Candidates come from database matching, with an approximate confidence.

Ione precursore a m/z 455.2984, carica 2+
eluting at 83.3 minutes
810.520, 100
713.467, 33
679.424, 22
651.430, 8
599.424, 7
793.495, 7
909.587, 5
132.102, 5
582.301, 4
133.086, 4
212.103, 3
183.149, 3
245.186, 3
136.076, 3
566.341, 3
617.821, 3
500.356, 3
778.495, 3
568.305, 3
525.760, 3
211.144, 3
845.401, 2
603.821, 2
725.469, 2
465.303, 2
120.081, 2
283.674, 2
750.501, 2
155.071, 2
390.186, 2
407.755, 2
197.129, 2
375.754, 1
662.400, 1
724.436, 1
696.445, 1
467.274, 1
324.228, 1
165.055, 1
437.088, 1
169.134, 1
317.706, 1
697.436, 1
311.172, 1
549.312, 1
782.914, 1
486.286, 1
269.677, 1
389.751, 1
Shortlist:
1) VPNVRVLL (99%)
Modifications: none
Theoretical neutral mass: 908.5807 Da
Error: +1.7 ppm
Bond coverage: 7 of 7
Precursor neutral mass: 908.582 Da
Order not fixed by the main ion series: none
Peak assignments: 132.102: y1, 169.134: a2, 197.129: b2, 212.103: int PN, 245.186: y2, 283.674: b5²⁺, 311.172: b3, 389.751: b7²⁺, 467.274: int PNVR, 500.356: y4, 549.312: b5-NH3, 566.341: b5, 599.424: y5, 679.424: int PNVRVL, 696.445: y6-NH3, 713.467: y6, 750.501: a7, 778.495: b7, 793.495: y7-NH3, 810.520: y7, 909.587: precursor

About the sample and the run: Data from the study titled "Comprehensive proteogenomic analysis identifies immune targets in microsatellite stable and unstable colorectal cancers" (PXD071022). This one is from Homo sapiens. Recorded for this sample: material: primary tumor tissue (colon); clinical group: colorectal adenocarcinoma; extract: HLA class I peptides (W6/32 immunoprecipitation). The peptides went into the measurement without being digested by a protease. For these measurements the instrument was Orbitrap Ascend.